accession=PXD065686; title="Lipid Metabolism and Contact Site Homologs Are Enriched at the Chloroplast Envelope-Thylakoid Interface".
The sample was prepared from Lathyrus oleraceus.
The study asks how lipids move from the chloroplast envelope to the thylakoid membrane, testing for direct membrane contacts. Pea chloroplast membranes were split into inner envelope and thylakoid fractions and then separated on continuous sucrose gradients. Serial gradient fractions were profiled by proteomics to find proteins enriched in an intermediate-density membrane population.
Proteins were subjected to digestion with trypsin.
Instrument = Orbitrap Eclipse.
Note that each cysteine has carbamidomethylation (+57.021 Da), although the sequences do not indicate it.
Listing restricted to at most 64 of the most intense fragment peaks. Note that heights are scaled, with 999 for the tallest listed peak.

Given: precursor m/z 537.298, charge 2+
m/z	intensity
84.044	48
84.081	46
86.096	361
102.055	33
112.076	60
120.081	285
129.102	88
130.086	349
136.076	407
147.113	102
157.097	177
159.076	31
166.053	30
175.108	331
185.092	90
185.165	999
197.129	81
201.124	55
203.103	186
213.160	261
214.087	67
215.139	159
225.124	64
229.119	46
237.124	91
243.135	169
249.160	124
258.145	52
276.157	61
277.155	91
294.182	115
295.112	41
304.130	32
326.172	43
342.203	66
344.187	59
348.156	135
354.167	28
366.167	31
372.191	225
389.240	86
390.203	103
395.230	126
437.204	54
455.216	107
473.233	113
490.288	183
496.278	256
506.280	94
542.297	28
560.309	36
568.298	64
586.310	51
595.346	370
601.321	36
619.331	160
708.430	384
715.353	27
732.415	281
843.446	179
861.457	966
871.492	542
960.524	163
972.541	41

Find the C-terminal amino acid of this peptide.
Lysine (K)

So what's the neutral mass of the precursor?
1072.581 Da, found by subtracting 1.00728 from the m/z and multiplying the difference by 2.

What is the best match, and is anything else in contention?
TTYLVTTFK
Conf.: secure

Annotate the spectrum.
[(185.165, "internal LV-CO"), (871.492, "y_7"), (136.076, "immonium Y"), (708.430, "y_6"), (595.346, "y_5"), (86.096, "immonium L/I"), (130.086, "y_1-NH3"), (175.108, "a_2"), (120.081, "immonium F"), (213.160, "internal LV"), (496.278, "y_4"), (203.103, "b_2"), (348.156, "b_3-H2O"), (395.230, "y_3"), (294.182, "y_2"), (147.113, "y_1"), (277.155, "y_2-NH3"), (185.092, "b_2-H2O"), (129.102, "y_1-H2O"), (201.124, "internal VT"), (84.081, "immonium K-NH3"), (972.541, "y_8"), (560.309, "b_5-H2O"), (366.167, "b_3")]